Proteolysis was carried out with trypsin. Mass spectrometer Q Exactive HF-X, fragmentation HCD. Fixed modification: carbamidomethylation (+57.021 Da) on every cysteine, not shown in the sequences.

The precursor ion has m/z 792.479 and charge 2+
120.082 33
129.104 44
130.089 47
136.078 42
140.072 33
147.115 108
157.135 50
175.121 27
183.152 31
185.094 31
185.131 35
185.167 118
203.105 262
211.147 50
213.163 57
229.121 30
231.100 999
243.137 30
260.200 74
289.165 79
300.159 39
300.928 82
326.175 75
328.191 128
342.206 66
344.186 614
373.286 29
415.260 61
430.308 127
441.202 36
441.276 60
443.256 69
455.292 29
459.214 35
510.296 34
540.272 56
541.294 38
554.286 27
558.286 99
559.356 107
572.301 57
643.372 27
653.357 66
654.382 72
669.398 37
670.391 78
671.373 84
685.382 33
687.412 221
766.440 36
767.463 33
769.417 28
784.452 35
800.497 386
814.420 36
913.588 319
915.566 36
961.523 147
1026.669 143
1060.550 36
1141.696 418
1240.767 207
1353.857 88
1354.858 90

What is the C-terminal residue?
Lysine, written K.

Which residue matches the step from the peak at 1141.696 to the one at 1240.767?
Taking the difference yields 99.071, in agreement with valine (V), residue mass 99.068.

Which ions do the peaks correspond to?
{"y1-H2O": 129.10, "y1-NH3": 130.09, "y1": 147.12, "LV-CO internal": 185.17, "a2": 203.11, "LV internal": 213.16, "DL internal": 229.12, "b2": 231.10, "EL internal": 243.14, "y2": 260.20, "EGL internal": 300.16, "b3-H2O": 326.18, "LVD internal": 328.19, "ELV internal": 342.21, "b3": 344.19, "y3": 373.29, "a4": 415.26, "y4": 430.31, "LVDL internal": 441.28, "b4": 443.26, "DLLI internal": 455.29, "b5-H2O": 540.27, "b5": 558.29, "y5": 559.36, "a6": 643.37, "b6-H2O": 653.36, "y6-H2O": 669.40, "y6-NH3": 670.39, "b6": 671.37, "y6": 687.41, "b7-H2O": 766.44, "b7": 784.45, "y7": 800.50, "y8": 913.59, "y9": 1026.67, "y10": 1141.70, "y11": 1240.77, "y12": 1353.86, "y12 13C": 1354.86}

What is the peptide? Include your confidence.
TELVDLLIQEGLIK (0.99)

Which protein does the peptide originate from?
Amidohydrolase (RAK27_04165, A0AAW9JYR7, Carnobacterium maltaromaticum), residues 28 to 41.

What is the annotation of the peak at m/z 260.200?
Peak at m/z 260.200, assigned y2: the last 2 residues (IK), charge 1+.

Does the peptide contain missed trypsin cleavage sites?
No missed cleavages.

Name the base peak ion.
Identity of m/z 231.100: b2 - the first 2 residues (TE), charge 1+.